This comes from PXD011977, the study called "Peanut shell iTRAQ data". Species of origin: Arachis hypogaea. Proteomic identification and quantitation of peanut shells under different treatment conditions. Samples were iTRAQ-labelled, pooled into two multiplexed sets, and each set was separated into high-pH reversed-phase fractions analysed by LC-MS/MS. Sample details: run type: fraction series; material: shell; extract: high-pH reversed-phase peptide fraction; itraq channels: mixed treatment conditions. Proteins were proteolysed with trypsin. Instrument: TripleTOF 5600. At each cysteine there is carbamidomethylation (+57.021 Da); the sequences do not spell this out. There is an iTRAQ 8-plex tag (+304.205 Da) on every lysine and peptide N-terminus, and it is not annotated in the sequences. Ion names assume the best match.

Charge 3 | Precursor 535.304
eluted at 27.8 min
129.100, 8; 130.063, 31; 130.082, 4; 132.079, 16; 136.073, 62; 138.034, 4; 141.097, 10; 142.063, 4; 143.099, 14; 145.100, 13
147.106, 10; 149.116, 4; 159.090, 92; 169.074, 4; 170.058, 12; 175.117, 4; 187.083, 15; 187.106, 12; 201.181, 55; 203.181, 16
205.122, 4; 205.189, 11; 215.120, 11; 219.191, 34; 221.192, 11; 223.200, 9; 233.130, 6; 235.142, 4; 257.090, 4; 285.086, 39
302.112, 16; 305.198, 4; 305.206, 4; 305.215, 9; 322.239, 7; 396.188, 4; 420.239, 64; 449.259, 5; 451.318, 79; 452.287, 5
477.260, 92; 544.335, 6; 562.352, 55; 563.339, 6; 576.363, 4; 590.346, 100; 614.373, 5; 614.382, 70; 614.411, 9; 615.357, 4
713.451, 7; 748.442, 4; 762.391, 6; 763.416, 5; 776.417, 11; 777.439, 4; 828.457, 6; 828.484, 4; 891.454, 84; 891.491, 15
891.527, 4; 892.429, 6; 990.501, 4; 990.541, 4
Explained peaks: y1 at 451.32, y2 at 614.38, y3 at 713.45, y4 at 828.48, b1 at 420.24, b2 at 477.26, b3 at 590.35, b4 at 776.42, b5 at 891.45, a2 at 449.26, a3 at 562.35, int(WD) at 302.11, Imm-Y at 136.07, Imm-W at 159.09, tag ion at 305.22
Candidates:
  DGLWDVYK (very high, 99%)
Mods: only the fixed ones; Calculated mass: 1602.8867 Da; Share of listed intensity explained: 61%; Cleavages seen: 7 of 7; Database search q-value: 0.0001; Protein match: Acetoacetyl-coenzyme A thiolase (ACAT, A0A0R4UZT6); Position in protein: 156-163; Species: Arachis hypogaea; Observed mass: 1602.890 Da; Order not shown by the fragments: none